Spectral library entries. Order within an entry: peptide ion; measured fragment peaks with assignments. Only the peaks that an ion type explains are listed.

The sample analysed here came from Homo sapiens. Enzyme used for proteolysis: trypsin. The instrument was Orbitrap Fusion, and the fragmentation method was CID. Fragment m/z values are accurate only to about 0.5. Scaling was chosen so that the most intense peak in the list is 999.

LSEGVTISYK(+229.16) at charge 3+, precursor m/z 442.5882
  136.03:72 <imm(Y)>
  201.06:32 <b2>
  270.26:370 <y2++>
  302.23:46 <a3>
  313.85:733 <y3++>
  341.88:271 <b7-H2O++>
  350.80:116 <b7++>
  370.43:141 <y4++>
  376.33:999 <y1>
  377.33:246 <y1 13C>
  385.34:127 <b8-H2O++>
  394.47:685 <b8++>
  411.92:112 <y5-H2O++>
  420.78:654 <y5++>
  436.74:299 <precursor-H2O+++>
  466.96:899 <b9-H2O++>
  468.24:140 <b5-H2O>
  469.25:30 <b5-H2O 13C>
  475.90:295 <b9++>
  486.28:558 <b5>
  487.27:158 <b5 13C>
  539.39:559 <y2>
  540.38:190 <y2 13C>
  563.51:121 <y8++>
  569.32:133 <b6-H2O>
  587.34:190 <b6>
  588.42:64 <b6 13C>
  626.40:482 <y3>
  627.37:167 <y3 13C>
  682.43:180 <b7-H2O>
  683.35:70 <b7-H2O 13C>
  700.42:293 <b7>
  701.40:134 <b7 13C>
  769.41:204 <b8-H2O>
  770.44:83 <b8-H2O 13C>
  787.40:144 <b8>
  788.41:80 <b8 13C>
Confidence: almost certain